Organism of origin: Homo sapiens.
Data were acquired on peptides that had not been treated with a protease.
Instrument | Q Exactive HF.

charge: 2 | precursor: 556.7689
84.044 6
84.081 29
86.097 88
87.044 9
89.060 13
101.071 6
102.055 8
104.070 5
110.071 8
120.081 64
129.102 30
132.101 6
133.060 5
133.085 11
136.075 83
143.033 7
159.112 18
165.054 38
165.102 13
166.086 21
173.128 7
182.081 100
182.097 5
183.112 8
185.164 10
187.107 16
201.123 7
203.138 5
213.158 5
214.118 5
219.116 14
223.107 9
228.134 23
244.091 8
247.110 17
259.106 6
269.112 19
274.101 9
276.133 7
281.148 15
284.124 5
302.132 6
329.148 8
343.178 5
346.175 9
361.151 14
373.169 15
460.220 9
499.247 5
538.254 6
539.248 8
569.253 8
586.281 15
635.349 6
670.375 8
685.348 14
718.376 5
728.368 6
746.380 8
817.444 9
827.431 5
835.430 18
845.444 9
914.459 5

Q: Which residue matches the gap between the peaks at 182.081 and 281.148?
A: Between the peaks lies a gap of 99.067, matching valine (V), for which the residue mass is 99.068.

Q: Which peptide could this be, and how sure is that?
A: {"VSDAVNVM[Oxidation]VY": "99%"}

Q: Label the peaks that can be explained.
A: {"182.08": "y1", "136.08": "immonium Y", "159.11": "a2", "187.11": "b2", "281.15": "y2", "586.28": "b6", "373.17": "b4", "685.35": "b7", "361.15": "internal NVM[Oxidation]", "460.22": "internal VNVM[Oxidation]", "274.10": "internal SDA", "346.18": "internal VM[Oxidation]V", "569.25": "b6-NH3", "302.13": "b3", "284.12": "b3-H2O"}